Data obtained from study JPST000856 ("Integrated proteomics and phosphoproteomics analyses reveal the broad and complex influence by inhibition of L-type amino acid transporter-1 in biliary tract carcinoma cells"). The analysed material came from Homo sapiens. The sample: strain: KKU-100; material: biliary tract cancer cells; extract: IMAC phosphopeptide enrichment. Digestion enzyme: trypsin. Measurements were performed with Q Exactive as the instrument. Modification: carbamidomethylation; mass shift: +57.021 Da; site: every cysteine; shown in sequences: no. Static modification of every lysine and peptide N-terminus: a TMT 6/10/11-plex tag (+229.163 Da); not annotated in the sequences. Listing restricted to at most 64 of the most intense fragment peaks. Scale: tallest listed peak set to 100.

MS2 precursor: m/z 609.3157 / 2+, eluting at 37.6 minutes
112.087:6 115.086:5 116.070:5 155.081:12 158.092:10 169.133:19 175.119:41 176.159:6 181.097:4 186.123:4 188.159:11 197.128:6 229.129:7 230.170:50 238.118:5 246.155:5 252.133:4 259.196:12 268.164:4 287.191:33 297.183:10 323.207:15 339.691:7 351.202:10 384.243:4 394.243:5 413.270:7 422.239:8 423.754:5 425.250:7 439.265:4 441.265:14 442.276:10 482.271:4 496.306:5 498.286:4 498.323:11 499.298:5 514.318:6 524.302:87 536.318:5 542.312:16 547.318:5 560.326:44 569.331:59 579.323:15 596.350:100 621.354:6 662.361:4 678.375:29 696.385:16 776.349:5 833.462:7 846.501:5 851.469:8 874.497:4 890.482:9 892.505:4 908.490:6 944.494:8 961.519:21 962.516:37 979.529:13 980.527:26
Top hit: GPGT[Phospho]PGPVAR [confident, 99%]
Modified residues: phosphorylation on T4; Elemental formula: C47[13C]4H86N14[15N]O17P; Calculated monoisotopic mass: 1216.6168 Da; Precursor error: +0.0 ppm; Bond coverage: 8 of 9; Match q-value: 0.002; Protein: ADP-ribosylation factor-like protein 6-interacting protein 6 (ARL6IP6, Q8N6S5); Protein's organism: Homo sapiens
Peak annotations: imm(R-NH3) = 112.087, PG internal = 155.081, y1-NH3 = 158.092, PV-CO internal = 169.133, y1 = 175.119, PV internal = 197.128, y2-NH3 = 229.129, tag ion = 230.170, y2 = 246.155, PGP internal = 252.133, a1 = 259.196, PVA internal = 268.164, b1 = 287.191, PGPV internal = 351.202, b2 = 384.243, a3 = 413.270, PGPVA internal = 422.239, y4-NH3 = 425.250, b3 = 441.265, y4 = 442.276, y5-NH3 = 482.271, y5 = 499.298, b4-H3PO4 = 524.302, prec-H3PO4^2 = 560.326, y6-NH3 = 579.323, y6 = 596.350, b5-H3PO4 = 621.354, b6-H3PO4 = 678.375, b6 = 776.349, y9-H3PO4 = 833.462, b8-H3PO4 = 874.497